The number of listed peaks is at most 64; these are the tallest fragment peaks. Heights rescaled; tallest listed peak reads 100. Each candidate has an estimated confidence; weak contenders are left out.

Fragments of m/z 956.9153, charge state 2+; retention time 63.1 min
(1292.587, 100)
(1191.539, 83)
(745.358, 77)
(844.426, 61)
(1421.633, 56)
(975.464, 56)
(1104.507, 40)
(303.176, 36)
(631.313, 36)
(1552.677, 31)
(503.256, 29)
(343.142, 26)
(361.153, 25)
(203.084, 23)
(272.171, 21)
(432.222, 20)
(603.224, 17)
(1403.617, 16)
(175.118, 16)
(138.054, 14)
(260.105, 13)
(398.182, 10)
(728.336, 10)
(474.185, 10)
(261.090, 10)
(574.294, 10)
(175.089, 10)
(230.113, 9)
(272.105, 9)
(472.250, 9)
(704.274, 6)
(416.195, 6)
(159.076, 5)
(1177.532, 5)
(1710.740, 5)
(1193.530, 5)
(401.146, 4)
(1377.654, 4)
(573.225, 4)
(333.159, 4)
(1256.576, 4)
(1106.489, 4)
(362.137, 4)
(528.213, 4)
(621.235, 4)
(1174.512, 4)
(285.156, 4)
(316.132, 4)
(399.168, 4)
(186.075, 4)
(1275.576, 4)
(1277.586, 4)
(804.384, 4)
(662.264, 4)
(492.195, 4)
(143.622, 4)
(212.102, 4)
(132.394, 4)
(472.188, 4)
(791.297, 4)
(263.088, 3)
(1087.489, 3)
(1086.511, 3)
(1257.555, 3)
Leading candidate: MAGTMETSEMVNGAAEQR
P(correct): 99%
Other candidates: none found
Mods: none
Formula: C74H125N23O30S3
Error: +1.9 ppm
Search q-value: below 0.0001
Organism: Mus musculus
Neutral mass: 1911.816 Da
Peak annotations: y1 175.12; y2 303.18; y3 432.22; y4 503.26; y5 574.29; y6 631.31; y7 745.36; y8 844.43; y9 975.46; y10 1104.51; y11 1191.54; y12 1292.59; y13 1421.63; y14 1552.68; y16 1710.74; b2 203.08; b3 260.11; b4 361.15; b5 492.20; b6 621.24; y7-17 728.34; y10-17 1087.49; y11-17 1174.51; y13-18 1403.62; b4-18 343.14; b5-18 474.19; b6-18 603.22; b7-18 704.27; b8-18 791.30; a2 175.09; a4 333.16; int GT 159.08; int AGT-18 212.10; int AGT 230.11; int ME 261.09; int TME 362.14

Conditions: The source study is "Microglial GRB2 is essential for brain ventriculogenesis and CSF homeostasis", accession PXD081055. Sample from Mus musculus. Conditions of this sample: material: whole brain; genotype: wild type (Grb2 fl/fl control). Digestion of the proteins employed trypsin. Precursors were fragmented using HCD; instrument: Q Exactive Plus.